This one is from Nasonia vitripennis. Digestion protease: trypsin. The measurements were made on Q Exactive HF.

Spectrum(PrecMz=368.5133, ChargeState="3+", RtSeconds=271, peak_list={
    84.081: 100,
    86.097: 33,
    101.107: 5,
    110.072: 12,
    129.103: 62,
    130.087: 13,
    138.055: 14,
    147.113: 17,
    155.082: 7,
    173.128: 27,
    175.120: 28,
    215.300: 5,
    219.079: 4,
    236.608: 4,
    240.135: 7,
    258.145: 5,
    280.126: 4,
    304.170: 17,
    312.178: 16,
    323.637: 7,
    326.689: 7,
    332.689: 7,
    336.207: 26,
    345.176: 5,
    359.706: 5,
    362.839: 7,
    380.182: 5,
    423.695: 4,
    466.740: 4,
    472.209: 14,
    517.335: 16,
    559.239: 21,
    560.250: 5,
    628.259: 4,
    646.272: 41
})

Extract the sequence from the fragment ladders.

Neutral mass 1102.518 Da (precursor m/z 368.5133, 3+).

The y ions, taken from the C-terminus, build up from water plus a proton (19.018):
y1 175.120: +156.102 = R
y2 312.178: +137.058 = H
y3 472.209: +160.031 = C(+57.02)
y4 559.239: +87.030 = S
y5 646.272: +87.033 = S
What remains between the final y ion and the whole peptide (MH+)? 457.25 = a gap (residues unknown)

b series from the N-terminal end, starting value H+ (1.007):
b2 258.145: +257.138 = possibly E + K, or R + T
b3 345.176: +87.031 = S

Across the two ladders, b 345.176 to the complement of y 646.272: 113.08 = L/I

What the steps support is [257.138 Da]SLSSC(cam)HR; they leave the rest open. Read L as L or I.

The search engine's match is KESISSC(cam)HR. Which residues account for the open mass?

257.138 = KE (calculated 257.138)
Peptide mass: 1102.519 Da (calculated).

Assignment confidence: 99%
Peak labels: 84.081 [immonium K-NH3], 646.272 [y5], 86.097 [immonium L/I], 175.120 [y1], 559.239 [y4], 312.178 [y2], 472.209 [y3], 110.072 [immonium H], 362.839 [prec-NH3³⁺], 240.135 [b2-H2O], 323.637 [y5²⁺], 345.176 [b3], 258.145 [b2], 380.182 [y6²⁺], 101.107 [a1], 280.126 [y4²⁺], 423.695 [y7²⁺], 628.259 [y5-H2O], 236.608 [y3²⁺]